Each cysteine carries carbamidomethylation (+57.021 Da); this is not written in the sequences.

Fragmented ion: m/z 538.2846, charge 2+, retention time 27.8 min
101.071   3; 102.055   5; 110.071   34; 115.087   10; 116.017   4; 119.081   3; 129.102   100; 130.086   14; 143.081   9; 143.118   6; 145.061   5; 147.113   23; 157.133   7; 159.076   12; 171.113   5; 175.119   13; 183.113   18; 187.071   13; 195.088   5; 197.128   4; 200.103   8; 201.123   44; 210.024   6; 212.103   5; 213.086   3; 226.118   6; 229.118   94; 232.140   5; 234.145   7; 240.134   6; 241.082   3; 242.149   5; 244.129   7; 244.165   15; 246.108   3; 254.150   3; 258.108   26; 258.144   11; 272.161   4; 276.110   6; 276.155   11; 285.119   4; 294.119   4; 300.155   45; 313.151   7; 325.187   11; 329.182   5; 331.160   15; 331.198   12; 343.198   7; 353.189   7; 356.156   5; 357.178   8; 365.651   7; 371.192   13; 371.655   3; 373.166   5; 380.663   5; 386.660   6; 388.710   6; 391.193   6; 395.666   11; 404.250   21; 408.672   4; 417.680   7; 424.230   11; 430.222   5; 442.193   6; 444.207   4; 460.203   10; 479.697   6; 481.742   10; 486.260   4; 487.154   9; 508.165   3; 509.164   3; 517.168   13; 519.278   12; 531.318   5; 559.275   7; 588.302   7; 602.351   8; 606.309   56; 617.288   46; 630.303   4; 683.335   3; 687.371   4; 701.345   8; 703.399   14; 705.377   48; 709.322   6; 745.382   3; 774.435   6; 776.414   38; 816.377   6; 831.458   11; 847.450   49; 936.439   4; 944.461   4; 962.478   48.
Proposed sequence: IDAAVSDKEK (0.99)
Formula: C45H78N12O18; Monoisotopic mass: 1074.5557 Da; Precursor mass error: -1.0 ppm; Matched intensity: 65%; Source protein: Stromelysin-2 (MMP10, P09238); Residues: 387-396; Protein's organism: Homo sapiens
Annotated peaks: 147.113 is y1 | 276.155 is y2 | 404.250 is y3 | 519.278 is y4 | 606.309 is y5 | 705.377 is y6 | 353.189 is y6^2+ | 776.414 is y7 | 388.710 is y7^2+ | 847.450 is y8 | 424.230 is y8^2+ | 962.478 is y9 | 481.742 is y9^2+ | 229.118 is b2 | 300.155 is b3 | 371.192 is b4 | 129.102 is y1-18 | 130.086 is y1-17 | 258.144 is y2-18 | 588.302 is y5-18 | 687.371 is y6-18 | 944.461 is y9-18 | 201.123 is a2 | 272.161 is a3 | 343.198 is a4 | 115.087 is internal-AA-28 | 143.081 is internal-AA | 143.118 is internal-AV-28 | 159.076 is internal-DA-28 | 171.113 is internal-AV | 187.071 is internal-DA | 242.149 is internal-AAV | 244.129 is internal-DK | 258.108 is internal-DAA | 313.151 is internal-SDK-18 | 329.182 is internal-AAVS | 331.160 is internal-SDK | 357.178 is internal-DAAV | 460.203 is internal-SDKE | 102.055 is Imm-E

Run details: The sample was prepared from Homo sapiens. Digested with trypsin. Fragmentation type: HCD.